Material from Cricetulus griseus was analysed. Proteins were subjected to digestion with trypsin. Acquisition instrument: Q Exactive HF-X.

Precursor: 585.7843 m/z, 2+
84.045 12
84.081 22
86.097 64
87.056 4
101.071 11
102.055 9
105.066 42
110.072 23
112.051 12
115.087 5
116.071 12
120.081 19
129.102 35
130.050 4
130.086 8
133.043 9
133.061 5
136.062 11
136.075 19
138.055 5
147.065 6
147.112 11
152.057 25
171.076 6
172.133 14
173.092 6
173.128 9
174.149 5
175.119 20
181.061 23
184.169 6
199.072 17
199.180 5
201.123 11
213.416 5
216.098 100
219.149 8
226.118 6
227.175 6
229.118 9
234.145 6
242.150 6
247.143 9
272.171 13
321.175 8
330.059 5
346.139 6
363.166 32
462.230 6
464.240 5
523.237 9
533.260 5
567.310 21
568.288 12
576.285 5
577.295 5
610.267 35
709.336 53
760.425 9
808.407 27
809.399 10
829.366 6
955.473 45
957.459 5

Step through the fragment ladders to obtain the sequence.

Precursor at m/z 585.7843 and 2+, hence neutral mass 1169.554 Da.

For the y series, read from the C-terminus and start from water plus a proton (19.018):
y1 147.112: +128.094 = K
y2 234.145: +87.033 = S
y3 321.175: +87.030 = S
y5 523.237: +202.062 = a gap that fits A + M, or C + V, or D + S (order open)
y6 610.267: +87.030 = S
y7 709.336: +99.069 = V
y8 808.407: +99.071 = V
y9 955.473: +147.066 = F
The gap from the last y ion to the whole peptide (MH+) is 215.09, which corresponds to a gap that fits N + T, or Q + S (order open)

The b-ion series, read from the N-terminus, with a start of 1.007 (one proton):
b2 216.098: +215.091 = a gap that fits N + T, or Q + S (order open)
b3 363.166: +147.068 = F
b4 462.230: +99.064 = V

Combined: {215.091}FVVS{202.062}SSK. These steps give only the mass of each gap.

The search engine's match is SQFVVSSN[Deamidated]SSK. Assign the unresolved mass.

The gap of 215.091 is SQ, calculated 215.091.
The gap of 202.062 is SN[Deamidated], calculated 202.059.
Its calculated mass is 1169.556 Da, and the precursor gives 1169.554.

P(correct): 0.95
Peak labels: 147.112: y_1 +K | 234.145: y_2 +S | 321.175: y_3 +S | 523.237: y_5 +SN[Deamidated] | 610.267: y_6 +S | 709.336: y_7 +V | 808.407: y_8 +V | 955.473: y_9 +F | 216.098: b_2 +SQ | 363.166: b_3 +F | 462.230: b_4 +V | 129.102: y_1-H2O | 130.086: y_1-NH3 | 533.260: y_10-H2O++ | 199.072: b_2-NH3 | 346.139: b_3-NH3 | 84.045: imm(Q-NH3) | 84.081: imm(K-NH3) | 101.071: imm(Q) | 120.081: imm(F)